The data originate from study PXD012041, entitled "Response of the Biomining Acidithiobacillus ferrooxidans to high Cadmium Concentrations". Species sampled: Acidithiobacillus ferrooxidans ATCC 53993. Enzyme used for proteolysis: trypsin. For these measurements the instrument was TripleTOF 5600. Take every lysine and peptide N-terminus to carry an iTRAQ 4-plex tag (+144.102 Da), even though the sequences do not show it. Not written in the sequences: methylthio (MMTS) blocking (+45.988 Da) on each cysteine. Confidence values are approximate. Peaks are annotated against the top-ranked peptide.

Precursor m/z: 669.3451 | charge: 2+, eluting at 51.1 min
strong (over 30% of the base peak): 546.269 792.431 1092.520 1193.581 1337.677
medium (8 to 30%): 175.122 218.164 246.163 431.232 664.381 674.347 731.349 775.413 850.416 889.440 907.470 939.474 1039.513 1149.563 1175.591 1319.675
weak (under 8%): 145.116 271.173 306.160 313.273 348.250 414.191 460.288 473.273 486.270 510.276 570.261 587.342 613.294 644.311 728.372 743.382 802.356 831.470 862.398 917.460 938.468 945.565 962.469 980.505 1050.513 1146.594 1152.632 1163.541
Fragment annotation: y1 +R 175.12; y4 +TAL 460.29; y6 +GF 664.38; y7 +Q 792.43; y8 +D 907.47; b1 +T 246.16; b3 +GQ 431.23; b4 +D 546.27; b6 +QG 731.35; b9 +FTA 1050.51; y2-NH3 271.17; y7-NH3 775.41; y8-H2O 889.44; a1 218.16
Best hit: TGQDQGFTALR
Confidence: 0.99
Modifications: only the fixed ones | Elemental formula: C54[13C]3H92N17[15N]O19 | Monoisotopic mass: 1336.6857 Da | Mass error: -7.5 ppm | Cleavages seen: 8 of 10 | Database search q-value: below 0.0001 | Protein: Outer-membrane lipoprotein carrier protein (lolA, B7J4C6) | Precursor neutral mass: 1336.676 Da | Stretches of unproven order: G2-Q3, T8-A9